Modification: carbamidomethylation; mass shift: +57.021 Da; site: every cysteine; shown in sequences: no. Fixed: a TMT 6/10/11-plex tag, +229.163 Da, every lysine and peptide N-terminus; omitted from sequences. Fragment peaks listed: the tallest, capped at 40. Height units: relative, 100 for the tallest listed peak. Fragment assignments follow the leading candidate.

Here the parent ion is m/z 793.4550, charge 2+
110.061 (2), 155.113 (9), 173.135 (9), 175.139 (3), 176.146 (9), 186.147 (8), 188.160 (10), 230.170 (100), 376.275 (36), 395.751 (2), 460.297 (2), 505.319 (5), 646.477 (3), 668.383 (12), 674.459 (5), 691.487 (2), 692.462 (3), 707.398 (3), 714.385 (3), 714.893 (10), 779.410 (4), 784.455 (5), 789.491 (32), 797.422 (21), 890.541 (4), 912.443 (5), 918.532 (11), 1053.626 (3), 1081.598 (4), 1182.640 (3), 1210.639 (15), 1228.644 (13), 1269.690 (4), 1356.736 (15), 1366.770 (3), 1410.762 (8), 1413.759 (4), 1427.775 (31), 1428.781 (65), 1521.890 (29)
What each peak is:
376.28,y1 +K
505.32,y2 +E
668.38,y3 +Y
797.42,y4 +E
912.44,y5 +D
1269.69,y6 +K
674.46,b2 +SK
789.49,b3 +D
918.53,b4 +E
1081.60,b5 +Y
1210.64,b6 +E
779.41,y4-H2O
646.48,a2
890.54,a4
1182.64,a6
784.46,p-H2O++
230.17,intact tag
Top hit: SKDEYEK
Probability: 99%
Close rivals: -
Elemental formula: C62[13C]12H119N12[15N]3O22
Monoisotopic mass: 1584.8968 Da
Mass error: -0.8 ppm
Explained intensity: 52%
Taxon: Homo sapiens
Order not shown by the fragments: none

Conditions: Sample source (organism): Homo sapiens. Experimental condition: material: secretome (cell culture supernatant). Enzymatic digestion was performed using trypsin. Acquisition instrument: Q Exactive.